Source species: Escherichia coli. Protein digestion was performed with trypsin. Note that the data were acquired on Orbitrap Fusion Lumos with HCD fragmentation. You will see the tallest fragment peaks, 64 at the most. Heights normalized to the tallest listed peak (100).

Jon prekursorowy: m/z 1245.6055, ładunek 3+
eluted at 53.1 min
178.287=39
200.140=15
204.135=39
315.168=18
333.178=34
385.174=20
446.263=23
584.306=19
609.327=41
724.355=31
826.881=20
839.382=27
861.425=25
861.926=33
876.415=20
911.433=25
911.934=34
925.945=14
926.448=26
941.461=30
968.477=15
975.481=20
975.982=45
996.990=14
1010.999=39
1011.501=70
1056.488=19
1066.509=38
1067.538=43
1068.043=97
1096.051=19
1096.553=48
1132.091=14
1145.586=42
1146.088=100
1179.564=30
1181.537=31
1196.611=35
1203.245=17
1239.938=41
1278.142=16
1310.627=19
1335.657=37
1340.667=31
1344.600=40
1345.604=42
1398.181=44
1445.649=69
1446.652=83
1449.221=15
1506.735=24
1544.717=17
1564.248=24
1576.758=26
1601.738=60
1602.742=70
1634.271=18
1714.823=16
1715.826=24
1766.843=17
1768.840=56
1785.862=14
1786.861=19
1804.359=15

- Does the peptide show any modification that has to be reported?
  No.

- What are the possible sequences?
  KAPTADLEDDRPSLPDEVALGVTYDNIDDYLEGK, firm, 99%

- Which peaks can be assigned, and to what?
  y2 204.14; y3 333.18; y4 446.26; y5 609.33; y6 724.36; y7 839.38; y9 1066.51; y10 1181.54; y11 1344.60; y12 1445.65; y13 1544.72; y14 1601.74; y15 1714.82; y16 1785.86; b2 200.14; b6 584.31; b9 941.46; b10 1056.49; b16^2 861.43; b17^2 925.95; b18^2 975.48; b19^2 1011.00; b20^2 1067.54; b21^2 1096.05; b22^2 1145.59; y3-18 315.17; y16-17 1768.84; precursor-17^3 1239.94; internal PTAD 385.17; b16^2 M+1 861.93; b17^2 M+1 926.45; b18^2 M+1 975.98; b19^2 M+1 1011.50; b20^2 M+1 1068.04; b21^2 M+1 1096.55; b22^2 M+1 1146.09; y11 M+1 1345.60; y12 M+1 1446.65; y14 M+1 1602.74; y15 M+1 1715.83; y16 M+1 1786.86

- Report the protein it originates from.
  NH(3)-dependent NAD(+) synthetase (nadE, Q8XDZ9), residues 208 to 241.

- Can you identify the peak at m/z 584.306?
  Identity of m/z 584.306: b6 - the first 6 residues (KAPTAD), charge 1+.